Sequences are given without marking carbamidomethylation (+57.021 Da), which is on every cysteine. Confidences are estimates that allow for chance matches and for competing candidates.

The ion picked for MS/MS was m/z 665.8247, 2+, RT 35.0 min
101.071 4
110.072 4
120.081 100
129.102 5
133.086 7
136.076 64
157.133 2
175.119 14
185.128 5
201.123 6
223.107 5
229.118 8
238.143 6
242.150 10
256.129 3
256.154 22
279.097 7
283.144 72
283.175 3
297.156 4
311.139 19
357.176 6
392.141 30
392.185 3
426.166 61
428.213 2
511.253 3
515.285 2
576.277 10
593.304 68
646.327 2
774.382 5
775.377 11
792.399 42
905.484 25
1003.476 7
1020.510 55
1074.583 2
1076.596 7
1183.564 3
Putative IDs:
1. FYDLQAPGTYR: 99%
Modifications: none | Calculated mass: 1329.6354 Da | Error: -0.4 ppm | Matched intensity: 85% | Cleavages seen: 6 of 10 | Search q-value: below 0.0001 | Precursor neutral mass: 1329.635 Da
Marked peaks:
- Q immonium, 101.071
- F immonium, 120.081
- Y immonium, 136.076
- y1, 175.119
- DL-CO internal, 201.123
- DL internal, 229.118
- LQ internal, 242.150
- PGT internal, 256.129
- YD internal, 279.097
- a2, 283.144
- y5++, 297.156
- b2, 311.139
- DLQ internal, 357.176
- b3, 426.166
- DLQA internal, 428.213
- y5-NH3, 576.277
- y5, 593.304
- y6-H2O, 646.327
- y7-H2O, 774.382
- y7-NH3, 775.377
- y7, 792.399
- y8, 905.484
- y9-NH3, 1003.476
- y9, 1020.510
- y10, 1183.564

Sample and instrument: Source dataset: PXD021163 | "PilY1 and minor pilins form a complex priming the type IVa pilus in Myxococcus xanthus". Sample from Myxococcus xanthus DK 1622. Recorded for this sample: strain: DK1622 derivative. Digestion protease: trypsin. The spectra were recorded on Q Exactive.